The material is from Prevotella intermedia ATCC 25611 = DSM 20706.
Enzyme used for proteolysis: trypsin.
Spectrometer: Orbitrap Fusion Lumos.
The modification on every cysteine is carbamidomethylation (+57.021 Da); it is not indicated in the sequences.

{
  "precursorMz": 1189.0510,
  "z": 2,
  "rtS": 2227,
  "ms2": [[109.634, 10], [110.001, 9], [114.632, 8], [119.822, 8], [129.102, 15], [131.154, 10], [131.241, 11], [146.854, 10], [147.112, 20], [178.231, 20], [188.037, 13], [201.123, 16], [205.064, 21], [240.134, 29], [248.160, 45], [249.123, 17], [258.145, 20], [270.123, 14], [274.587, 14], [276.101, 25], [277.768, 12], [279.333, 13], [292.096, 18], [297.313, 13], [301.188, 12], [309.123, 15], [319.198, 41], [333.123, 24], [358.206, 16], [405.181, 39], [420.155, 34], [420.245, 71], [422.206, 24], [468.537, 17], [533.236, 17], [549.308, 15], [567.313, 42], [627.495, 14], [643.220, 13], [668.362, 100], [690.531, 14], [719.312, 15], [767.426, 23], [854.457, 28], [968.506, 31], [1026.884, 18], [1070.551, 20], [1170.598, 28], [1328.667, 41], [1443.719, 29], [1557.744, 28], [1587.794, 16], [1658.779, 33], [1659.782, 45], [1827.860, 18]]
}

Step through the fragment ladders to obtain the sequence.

Since the precursor at m/z 1189.0510 has charge 2+, its neutral mass is 2376.087 Da.

From the C-terminus, the y series, with water plus one proton (19.018) as its origin:
y1 147.112: +128.094 = K
y2 248.160: +101.048 = T
y3 319.198: +71.038 = A
y4 420.245: +101.047 = T
y5 567.313: +147.068 = F
y6 668.362: +101.049 = T
y7 767.426: +99.064 = V
y8 854.457: +87.031 = S
y9 968.506: +114.049 = N
y11 1170.598: +202.092 = possibly A + M, or T + T (order not shown)
y13 1328.667: +158.069 = possibly A + S, or G + T (order not shown)
y15 1557.744: +229.077 = possibly D + N (order not shown)
y16 1658.779: +101.035 = T
MH+ minus the last y ion: 718.32 = residues not identified by this step

With a proton (1.007) as the starting point, the b ladder from the N-terminus reads:
b2 201.123: +200.116 = possibly L/I + S, or T + V (order not shown)
b3 258.145: +57.022 = G
b4 405.181: +147.036 = M(+15.99)
b5 533.236: +128.055 = Q
b6 719.312: +186.076 = W

From these steps alone: <200.116>GM[Oxidation]QWT<229.077><158.069><202.092>NSVTFTATK.

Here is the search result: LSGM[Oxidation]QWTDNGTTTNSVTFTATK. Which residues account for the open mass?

The gap of 200.116 is LS, calculated 200.116.
The gap of 229.077 is DN, calculated 229.070.
The gap of 158.069 is GT, calculated 158.069.
The gap of 202.092 is TT, calculated 202.095.
Whole peptide: calculated 2376.090 Da, measured 2376.087.

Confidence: confident
Marked peaks: {"y1": 147.112, "y2": 248.160, "y3": 319.198, "y4": 420.245, "y5": 567.313, "y6": 668.362, "y7": 767.426, "y8": 854.457, "y9": 968.506, "y11": 1170.598, "y13": 1328.667, "y15": 1557.744, "y16": 1658.779, "b2": 201.123, "b3": 258.145, "b4": 405.181, "b5": 533.236, "b6": 719.312, "y1-H2O": 129.102, "y3-H2O": 301.188, "y5-H2O": 549.308, "y17-NH3": 1827.860, "b3-H2O": 240.134, "internal-GM[Oxidation]": 205.064, "internal-TF": 249.123, "internal-M[Oxidation]Q": 276.101, "internal-SGM[Oxidation]": 292.096, "internal-GM[Oxidation]Q": 333.123, "internal-SGM[Oxidation]Q": 420.155, "y16 isotope": 1659.782}